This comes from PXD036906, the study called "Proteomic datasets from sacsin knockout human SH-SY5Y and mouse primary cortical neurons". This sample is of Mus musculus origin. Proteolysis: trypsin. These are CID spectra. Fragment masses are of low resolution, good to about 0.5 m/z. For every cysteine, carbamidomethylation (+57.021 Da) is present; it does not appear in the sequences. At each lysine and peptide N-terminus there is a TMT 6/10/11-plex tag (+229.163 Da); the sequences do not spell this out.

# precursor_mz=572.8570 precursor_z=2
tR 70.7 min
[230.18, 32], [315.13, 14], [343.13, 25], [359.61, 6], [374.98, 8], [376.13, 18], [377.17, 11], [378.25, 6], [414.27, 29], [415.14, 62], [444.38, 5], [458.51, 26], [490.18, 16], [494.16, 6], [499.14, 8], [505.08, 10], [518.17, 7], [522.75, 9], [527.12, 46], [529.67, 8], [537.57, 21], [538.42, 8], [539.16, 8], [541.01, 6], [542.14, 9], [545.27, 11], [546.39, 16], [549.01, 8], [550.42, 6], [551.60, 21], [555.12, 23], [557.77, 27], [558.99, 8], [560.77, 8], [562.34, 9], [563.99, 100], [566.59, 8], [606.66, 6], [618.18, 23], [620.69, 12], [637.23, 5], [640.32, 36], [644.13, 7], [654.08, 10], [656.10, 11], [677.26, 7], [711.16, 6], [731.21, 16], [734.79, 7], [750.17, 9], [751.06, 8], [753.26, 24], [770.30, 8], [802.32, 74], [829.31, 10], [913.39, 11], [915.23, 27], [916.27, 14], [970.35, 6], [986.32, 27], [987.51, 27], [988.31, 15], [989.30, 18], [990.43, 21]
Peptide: IAILLCGR
Assignment confidence: 0.99
Competing matches: nothing close
Mods: only the fixed ones; Chemical formula: C48[13C]4H94N13[15N]O12S; Precursor error: -0.6 ppm; Explained intensity: 39%; Bonds covered: 7 of 7; Protein: Serine/threonine-protein kinase MRCK beta (Cdc42bpb, Q7TT50); Position in protein: 1293-1300; Protein's organism: Mus musculus; Measured neutral mass: 1143.699 Da; Stretches of unproven order: none
Annotated peaks: 505.08 [y4] | 618.18 [y5 +L] | 731.21 [y6 +I] | 802.32 [y7 +A] | 343.13 [b1 +I] | 414.27 [b2 +A] | 527.12 [b3 +I] | 640.32 [b4 +L] | 753.26 [b5 +L] | 913.39 [b6 +C] | 970.35 [b7 +G] | 374.98 [y3-NH3] | 315.13 [a1] | 499.14 [a3] | 563.99 [precursor-H2O²⁺]